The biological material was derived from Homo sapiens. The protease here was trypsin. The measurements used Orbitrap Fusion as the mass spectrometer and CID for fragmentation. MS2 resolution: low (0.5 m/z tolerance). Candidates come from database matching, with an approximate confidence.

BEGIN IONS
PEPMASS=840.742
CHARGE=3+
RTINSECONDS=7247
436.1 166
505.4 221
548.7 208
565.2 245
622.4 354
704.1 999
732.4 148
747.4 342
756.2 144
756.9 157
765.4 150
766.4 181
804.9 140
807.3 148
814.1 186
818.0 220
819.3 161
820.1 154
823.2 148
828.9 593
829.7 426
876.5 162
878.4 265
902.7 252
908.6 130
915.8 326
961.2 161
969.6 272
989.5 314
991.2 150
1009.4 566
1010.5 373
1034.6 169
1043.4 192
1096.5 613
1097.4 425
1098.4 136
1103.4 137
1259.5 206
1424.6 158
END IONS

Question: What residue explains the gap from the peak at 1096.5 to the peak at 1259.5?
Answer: A difference of 163.0 is observed; it matches tyrosine (Y), residue mass 163.1.

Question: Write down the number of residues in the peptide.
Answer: Number of residues: 20.

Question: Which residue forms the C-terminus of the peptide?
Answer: Residue: arginine (R).

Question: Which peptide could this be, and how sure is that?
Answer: [+229.1629]-C[+57.0215]LTQSGINGTYSPFSLETC[+57.0215]R
Estimated probability: 0.99

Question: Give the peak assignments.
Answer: 704.1: b11-18^2, 1096.5: y9, 1009.4: y8, 1097.4: y9 iso1, 1010.5: y8 iso1, 622.4: b10-18^2, 747.4: b12-18^2, 989.5: b7, 969.6: b16-18^2, 878.4: b14^2, 565.2: y4, 505.4: y8^2, 548.7: y9^2, 1259.5: y10, 1043.4: b17^2, 766.4: y13^2, 436.1: y3, 876.5: b6, 819.3: b5, 1424.6: b11, 765.4: y6, 732.4: b4, 823.2: y14^2, 756.2: b12^2, 804.9: b13^2, 1103.4: b8

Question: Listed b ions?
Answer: b4, b5, b6, b7, b8, b11, b12, b13, b14 and b17.

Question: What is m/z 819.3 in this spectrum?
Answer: You are looking at b5 at m/z 819.3, which corresponds to the first 5 residues (CLTQS), charge 1+.